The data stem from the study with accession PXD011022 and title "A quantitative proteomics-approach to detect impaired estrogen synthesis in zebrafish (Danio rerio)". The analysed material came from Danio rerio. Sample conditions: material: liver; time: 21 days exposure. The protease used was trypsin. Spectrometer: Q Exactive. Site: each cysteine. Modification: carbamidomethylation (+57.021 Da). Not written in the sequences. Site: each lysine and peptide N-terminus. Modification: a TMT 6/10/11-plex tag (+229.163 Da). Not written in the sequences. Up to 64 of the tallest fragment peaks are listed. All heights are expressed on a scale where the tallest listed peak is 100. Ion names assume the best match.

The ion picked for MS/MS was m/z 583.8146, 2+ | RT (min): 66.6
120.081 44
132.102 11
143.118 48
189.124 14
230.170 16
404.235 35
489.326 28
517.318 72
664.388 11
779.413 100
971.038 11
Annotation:
779.413 → b5
517.318 → b3
120.081 → imm(F)
404.235 → b2
489.326 → a3
230.170 → whole tag
189.124 → y2
664.388 → b4
132.102 → y1
Rank 1: SSIFDAGAGI
Match probability: 99%
Monoisotopic mass: 1165.6182 Da
Intensity explained: 85%
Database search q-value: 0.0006
Order not fixed by the main ion series: S1-S2, A6-A8